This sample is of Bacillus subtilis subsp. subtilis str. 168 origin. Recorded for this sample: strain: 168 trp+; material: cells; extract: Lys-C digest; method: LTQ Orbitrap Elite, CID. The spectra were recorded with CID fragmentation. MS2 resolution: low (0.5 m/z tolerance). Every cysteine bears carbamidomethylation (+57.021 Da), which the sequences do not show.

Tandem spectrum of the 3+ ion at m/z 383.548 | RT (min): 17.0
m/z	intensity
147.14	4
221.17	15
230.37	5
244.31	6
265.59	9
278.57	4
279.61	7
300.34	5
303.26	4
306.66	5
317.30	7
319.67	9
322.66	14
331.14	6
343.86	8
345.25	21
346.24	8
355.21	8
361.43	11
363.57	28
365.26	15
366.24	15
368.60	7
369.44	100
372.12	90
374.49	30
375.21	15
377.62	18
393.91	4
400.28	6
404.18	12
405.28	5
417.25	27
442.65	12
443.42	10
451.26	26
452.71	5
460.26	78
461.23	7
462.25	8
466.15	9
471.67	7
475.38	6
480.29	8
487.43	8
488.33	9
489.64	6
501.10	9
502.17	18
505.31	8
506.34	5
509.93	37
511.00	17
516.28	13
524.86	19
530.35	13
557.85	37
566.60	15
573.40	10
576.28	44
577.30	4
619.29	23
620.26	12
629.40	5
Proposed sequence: [Carbamyl]-RGFTNINRK - 80%; or other - 20%
Precursor neutral mass: 1147.622 Da
Labelled peaks: y1 at 147.14; y2 at 303.26; y3 at 417.25; y4 at 530.35; y4 2+ at 265.59; y5 2+ at 322.66; y8 2+ at 475.38; b3 at 404.18; b4 at 505.31; b5 at 619.29; b3 13C at 405.28; b5 13C at 620.26